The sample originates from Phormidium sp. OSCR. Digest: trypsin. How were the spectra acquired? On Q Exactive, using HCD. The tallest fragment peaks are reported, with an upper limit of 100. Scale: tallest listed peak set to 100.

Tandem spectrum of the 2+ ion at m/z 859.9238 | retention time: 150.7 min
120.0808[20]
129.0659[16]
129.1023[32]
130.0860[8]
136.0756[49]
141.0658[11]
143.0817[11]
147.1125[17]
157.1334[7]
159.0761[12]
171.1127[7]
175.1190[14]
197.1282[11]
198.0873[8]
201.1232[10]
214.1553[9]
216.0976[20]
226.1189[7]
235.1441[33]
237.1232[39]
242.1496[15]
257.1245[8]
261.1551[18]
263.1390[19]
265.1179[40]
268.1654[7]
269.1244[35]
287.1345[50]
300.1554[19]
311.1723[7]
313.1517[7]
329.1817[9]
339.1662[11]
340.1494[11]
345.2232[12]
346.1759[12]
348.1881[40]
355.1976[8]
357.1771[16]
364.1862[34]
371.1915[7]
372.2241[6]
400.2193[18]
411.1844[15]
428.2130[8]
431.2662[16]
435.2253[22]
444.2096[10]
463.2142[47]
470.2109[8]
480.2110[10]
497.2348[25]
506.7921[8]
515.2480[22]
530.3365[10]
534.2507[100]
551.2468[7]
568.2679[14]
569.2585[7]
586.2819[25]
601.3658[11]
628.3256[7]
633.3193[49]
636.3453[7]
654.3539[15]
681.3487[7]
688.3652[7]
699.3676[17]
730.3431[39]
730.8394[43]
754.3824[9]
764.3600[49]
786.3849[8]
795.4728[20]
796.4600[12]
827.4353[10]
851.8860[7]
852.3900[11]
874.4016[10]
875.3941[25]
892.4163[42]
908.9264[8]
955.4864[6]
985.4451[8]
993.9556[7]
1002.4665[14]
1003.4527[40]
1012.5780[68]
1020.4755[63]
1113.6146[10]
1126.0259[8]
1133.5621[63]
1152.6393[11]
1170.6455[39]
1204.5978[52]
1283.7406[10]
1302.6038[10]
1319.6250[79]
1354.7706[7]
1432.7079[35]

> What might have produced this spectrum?
1) ASQLDALQQMVADSNK | almost certain

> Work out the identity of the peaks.
129.1023: y1-H2O, 130.0860: y1-NH3, 141.0658: b2-H2O, 147.1125: y1, 159.0761: b2, 171.1127: int(VA), 198.0873: int(SQ-H2O), 214.1553: int(QL-CO), 216.0976: int(SQ), 242.1496: int(QL), 257.1245: int(QQ), 261.1551: y2, 269.1244: b3-H2O, 287.1345: b3, 300.1554: int(LDA), 311.1723: int(SQL-H2O), 329.1817: int(SQL), 348.1881: y3, 357.1771: int(QLD), 372.2241: a4, 400.2193: b4, 428.2130: int(QLDA), 444.2096: int(SQLD), 463.2142: y4, 497.2348: b5-H2O, 515.2480: b5, 534.2507: y5, 568.2679: b6-H2O, 569.2585: b6-NH3, 586.2819: b6, 633.3193: y6, 699.3676: b7, 764.3600: y7, 874.4016: y8-H2O, 875.3941: y8-NH3, 892.4163: y8, 955.4864: b9, 1002.4665: y9-H2O, 1003.4527: y9-NH3, 1020.4755: y9, 1133.5621: y10, 1204.5978: y11, 1302.6038: y12-NH3, 1319.6250: y12, 1432.7079: y13